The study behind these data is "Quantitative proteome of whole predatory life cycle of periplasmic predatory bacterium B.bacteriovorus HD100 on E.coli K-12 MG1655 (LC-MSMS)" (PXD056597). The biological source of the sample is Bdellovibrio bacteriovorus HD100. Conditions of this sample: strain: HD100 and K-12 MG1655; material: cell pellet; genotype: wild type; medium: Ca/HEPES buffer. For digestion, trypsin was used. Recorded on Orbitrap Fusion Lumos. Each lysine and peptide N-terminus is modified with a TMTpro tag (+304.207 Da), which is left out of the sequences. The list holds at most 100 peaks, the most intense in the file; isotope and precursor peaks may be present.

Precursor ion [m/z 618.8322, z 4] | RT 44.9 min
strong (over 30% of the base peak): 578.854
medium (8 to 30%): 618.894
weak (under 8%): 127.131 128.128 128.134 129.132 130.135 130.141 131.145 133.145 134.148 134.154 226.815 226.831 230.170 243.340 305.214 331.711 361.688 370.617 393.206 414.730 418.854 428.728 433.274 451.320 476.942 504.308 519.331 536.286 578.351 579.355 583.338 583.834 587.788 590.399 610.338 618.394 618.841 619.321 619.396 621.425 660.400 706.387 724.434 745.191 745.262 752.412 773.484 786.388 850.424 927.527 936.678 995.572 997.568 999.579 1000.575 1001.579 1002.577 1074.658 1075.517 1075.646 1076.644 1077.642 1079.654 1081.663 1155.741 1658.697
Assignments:
| m/z | ion |
|---|---|
| 587.788 | y10 2+ |
| 786.388 | y15 2+ |
| 850.424 | y16 2+ +Q |
| 433.274 | b1 +Q |
| 504.308 | b2 +A |
| 660.400 | b4 +VG |
| 773.484 | b5 +I |
| 305.214 | intact tag |
| 127.131 | reporter ion |
| 128.128 | reporter ion |
| 128.134 | reporter ion |
| 129.132 | reporter ion |
| 130.135 | reporter ion |
| 130.141 | reporter ion |
| 131.145 | reporter ion |
| 133.145 | reporter ion |
| 134.148 | reporter ion |
| 134.154 | reporter ion |
Suggested sequence: QAVGIQGSGPVNSQNRPAMTR
Confidence in the match: about even, 60%
Lower-ranked matches: something else (about even, 40%)
Measured neutral mass: 2471.300 Da